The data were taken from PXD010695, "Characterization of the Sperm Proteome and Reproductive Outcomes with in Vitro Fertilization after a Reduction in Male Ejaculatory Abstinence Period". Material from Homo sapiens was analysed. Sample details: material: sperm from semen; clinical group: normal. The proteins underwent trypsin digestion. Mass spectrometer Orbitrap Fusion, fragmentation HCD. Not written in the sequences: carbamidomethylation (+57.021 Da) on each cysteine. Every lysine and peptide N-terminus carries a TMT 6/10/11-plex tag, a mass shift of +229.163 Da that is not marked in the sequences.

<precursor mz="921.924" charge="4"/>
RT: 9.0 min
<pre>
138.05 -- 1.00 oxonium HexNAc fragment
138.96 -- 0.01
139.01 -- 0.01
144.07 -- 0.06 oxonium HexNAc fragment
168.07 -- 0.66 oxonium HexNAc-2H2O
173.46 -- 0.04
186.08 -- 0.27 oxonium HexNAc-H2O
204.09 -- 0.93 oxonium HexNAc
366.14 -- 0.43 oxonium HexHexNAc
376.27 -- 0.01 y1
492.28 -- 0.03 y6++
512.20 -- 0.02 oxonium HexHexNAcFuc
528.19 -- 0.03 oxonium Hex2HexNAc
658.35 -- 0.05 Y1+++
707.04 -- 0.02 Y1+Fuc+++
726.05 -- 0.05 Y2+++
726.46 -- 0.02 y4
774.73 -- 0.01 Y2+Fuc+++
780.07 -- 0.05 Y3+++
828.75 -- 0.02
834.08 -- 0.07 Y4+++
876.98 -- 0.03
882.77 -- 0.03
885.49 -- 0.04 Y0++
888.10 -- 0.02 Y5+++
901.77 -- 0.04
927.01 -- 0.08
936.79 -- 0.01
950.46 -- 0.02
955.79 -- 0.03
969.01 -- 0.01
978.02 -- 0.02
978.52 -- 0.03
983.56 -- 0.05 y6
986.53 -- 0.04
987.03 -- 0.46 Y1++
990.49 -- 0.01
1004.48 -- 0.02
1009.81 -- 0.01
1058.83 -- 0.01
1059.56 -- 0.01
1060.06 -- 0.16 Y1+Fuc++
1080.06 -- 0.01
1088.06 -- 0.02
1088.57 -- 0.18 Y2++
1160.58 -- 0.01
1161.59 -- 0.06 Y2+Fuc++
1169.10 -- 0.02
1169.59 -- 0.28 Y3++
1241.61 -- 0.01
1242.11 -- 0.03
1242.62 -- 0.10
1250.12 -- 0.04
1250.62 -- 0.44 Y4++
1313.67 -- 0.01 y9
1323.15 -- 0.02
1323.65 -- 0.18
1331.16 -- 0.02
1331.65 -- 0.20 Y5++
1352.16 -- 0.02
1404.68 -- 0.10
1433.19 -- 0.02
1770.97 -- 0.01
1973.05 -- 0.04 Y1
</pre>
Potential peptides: {"NLSQDQEHGRK carrying about 1915 Da of N-glycan of unsettled composition": 0.90}
Neutral mass: 3683.667 Da